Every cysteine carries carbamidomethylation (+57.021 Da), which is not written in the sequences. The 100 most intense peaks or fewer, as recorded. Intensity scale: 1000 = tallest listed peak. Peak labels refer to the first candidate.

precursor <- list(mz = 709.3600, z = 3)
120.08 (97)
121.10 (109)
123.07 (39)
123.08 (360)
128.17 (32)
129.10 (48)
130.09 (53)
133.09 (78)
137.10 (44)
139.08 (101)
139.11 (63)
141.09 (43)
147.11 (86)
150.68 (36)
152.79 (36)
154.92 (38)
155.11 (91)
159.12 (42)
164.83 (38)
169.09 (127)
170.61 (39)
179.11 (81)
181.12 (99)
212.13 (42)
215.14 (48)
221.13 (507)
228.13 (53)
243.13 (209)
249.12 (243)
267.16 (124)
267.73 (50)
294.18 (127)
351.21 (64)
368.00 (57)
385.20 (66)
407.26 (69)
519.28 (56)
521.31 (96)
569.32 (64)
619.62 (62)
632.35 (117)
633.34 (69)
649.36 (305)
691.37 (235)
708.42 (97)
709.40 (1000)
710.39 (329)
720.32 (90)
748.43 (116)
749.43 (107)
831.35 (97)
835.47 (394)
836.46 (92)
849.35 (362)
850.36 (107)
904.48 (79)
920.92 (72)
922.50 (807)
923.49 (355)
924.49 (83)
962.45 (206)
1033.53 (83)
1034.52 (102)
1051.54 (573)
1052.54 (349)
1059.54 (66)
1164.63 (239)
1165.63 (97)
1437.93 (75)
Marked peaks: 147.11 y1, 294.18 y2, 407.26 y3, 521.31 y4, 649.36 y5, 748.43 y6, 835.47 y7, 922.50 y8, 1051.54 y9, 1164.63 y10, 249.12 b2, 720.32 b7, 962.45 b9, 129.10 y1-H2O, 130.09 y1-NH3, 904.48 y8-H2O, 1033.53 y9-H2O, 1034.52 y9-NH3, 831.35 b8-H2O, 221.13 a2, 215.14 int Q[Deamidated]L-CO, 228.13 int VQ, 243.13 int Q[Deamidated]L, 120.08 F immonium, 749.43 y6 iso1, 836.46 y7 iso1, 1052.54 y9 iso1, 1165.63 y10 iso1
Assignment: TFEEAAAQ[Deamidated]LLESSVQNLFK (0.99)
Mods: deamidation on Q8 | Formula: C95H148N22O33 | Calculated monoisotopic mass: 2125.0579 Da | Precursor error: +0.1 ppm | Cleavages seen: 12 of 18 | Precursor neutral mass: 2125.058 Da | Stretches of unproven order: T1-F2, E3-A7, Q8-L9

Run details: The sample originates from Homo sapiens. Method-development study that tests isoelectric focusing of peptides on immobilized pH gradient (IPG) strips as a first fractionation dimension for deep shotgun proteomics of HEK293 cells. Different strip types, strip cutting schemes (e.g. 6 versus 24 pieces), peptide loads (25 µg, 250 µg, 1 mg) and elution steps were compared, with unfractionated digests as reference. Sample conditions: run type: fraction series; strain: HEK293; material: cells; fraction: 06. The proteins were cleaved with trypsin. For these spectra the fragmentation method was HCD.